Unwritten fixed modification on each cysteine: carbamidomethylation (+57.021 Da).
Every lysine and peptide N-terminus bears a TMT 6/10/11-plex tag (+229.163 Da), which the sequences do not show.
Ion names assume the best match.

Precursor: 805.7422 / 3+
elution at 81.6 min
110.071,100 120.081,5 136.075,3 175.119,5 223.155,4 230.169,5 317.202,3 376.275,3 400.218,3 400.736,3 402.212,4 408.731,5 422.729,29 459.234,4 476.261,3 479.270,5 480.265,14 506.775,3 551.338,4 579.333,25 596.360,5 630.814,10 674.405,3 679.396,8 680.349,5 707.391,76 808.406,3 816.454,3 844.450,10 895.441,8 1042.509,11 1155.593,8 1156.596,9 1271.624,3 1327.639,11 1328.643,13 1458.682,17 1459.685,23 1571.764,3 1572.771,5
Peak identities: y(1) +R at 175.12 | y(4) +GPF at 476.26 | y(6) +GF at 680.35 | y(7) +Q at 808.41 | y(8) +S at 895.44 | y(9) +F at 1042.51 | y(10) +I at 1155.59 | y(12) +GD at 1327.64 | y(13) +M at 1458.68 | y(14) +I at 1571.76 | b(1) +S at 317.20 | b(2) +Y at 480.27 | b(3) +V at 579.33 | b(4) +Q at 707.39 | b(5) +H at 844.45 | b(5)^2 at 422.73 | b(6)^2 +I at 479.27 | b(9)^2 +MGD at 630.81 | y(3)-NH3 at 402.21 | y(4)-NH3 at 459.23 | a(3) at 551.34 | a(4) at 679.40 | a(5) at 816.45 | imm(H) at 110.07 | imm(F) at 120.08 | imm(Y) at 136.08 | tag ion at 230.17 | y(10) iso1 at 1156.60 | y(12) iso1 at 1328.64 | y(13) iso1 at 1459.69 | y(14) iso1 at 1572.77
Best match: SYVQHIMGDIFSQGFGPFR
How sure: high
Close rivals: none close
Modified residues: only the fixed ones | Molecular formula: C109[13C]4H164N27[15N]O29S | Mass error: +0.1 ppm | Intensity explained: 93% | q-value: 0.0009 | Species: Mus musculus | Cleavage: one end was not made by the enzyme

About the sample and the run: Taxon: Mus musculus. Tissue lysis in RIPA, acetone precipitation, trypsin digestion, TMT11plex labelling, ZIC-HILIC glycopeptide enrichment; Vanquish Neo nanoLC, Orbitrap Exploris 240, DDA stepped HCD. Experimental condition: strain: C57BL/6N; sex: male and female mixed in TMT set. The proteins were cleaved with trypsin. Instrument: Orbitrap Exploris 240, HCD.